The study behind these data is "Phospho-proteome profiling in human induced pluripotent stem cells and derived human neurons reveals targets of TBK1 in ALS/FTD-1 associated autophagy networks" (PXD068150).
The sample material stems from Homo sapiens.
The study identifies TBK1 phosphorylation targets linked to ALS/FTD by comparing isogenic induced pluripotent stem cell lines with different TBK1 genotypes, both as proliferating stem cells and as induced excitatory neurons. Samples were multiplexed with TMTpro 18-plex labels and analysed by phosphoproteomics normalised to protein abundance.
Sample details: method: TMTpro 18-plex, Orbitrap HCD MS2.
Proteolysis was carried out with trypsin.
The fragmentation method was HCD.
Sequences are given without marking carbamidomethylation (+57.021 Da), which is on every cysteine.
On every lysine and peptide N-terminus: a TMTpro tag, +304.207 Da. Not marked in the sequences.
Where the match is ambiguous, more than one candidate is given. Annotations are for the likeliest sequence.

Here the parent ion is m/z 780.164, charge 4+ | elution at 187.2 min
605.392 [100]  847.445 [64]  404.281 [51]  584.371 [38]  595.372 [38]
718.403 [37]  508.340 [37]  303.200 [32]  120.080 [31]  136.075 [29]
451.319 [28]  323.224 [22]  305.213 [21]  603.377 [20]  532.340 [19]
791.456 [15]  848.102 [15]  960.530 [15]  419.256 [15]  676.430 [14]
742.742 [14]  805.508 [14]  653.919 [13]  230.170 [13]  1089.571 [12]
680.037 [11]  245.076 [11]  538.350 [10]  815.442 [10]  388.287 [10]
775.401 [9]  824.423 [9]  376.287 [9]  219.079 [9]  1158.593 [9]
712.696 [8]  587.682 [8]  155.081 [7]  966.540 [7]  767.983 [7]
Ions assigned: {"y1 +K": 451.319, "y2 +S": 538.350, "y3 +G": 595.372, "y5 +PL": 805.508, "b1 +N": 419.256, "b2 +L": 532.340, "b3 +A": 603.377, "b4 +D": 718.403, "b5 +E": 847.445, "b6 +I": 960.530, "b7 +E": 1089.571, "y7-H3PO4++": 653.919, "b8-H2O": 1158.593, "immonium Y": 136.075, "intact tag": 305.213}
Likeliest peptide: NLADEIESYM(+15.99)NLKS(+79.97)PLGSK
Confidence: confident
Monoisotopic mass: 3116.6287 Da
Intensity explained: 41%
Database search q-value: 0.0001
Precursor neutral mass: 3116.627 Da
Residues whose order the peaks leave open: S8-S14, P15-L16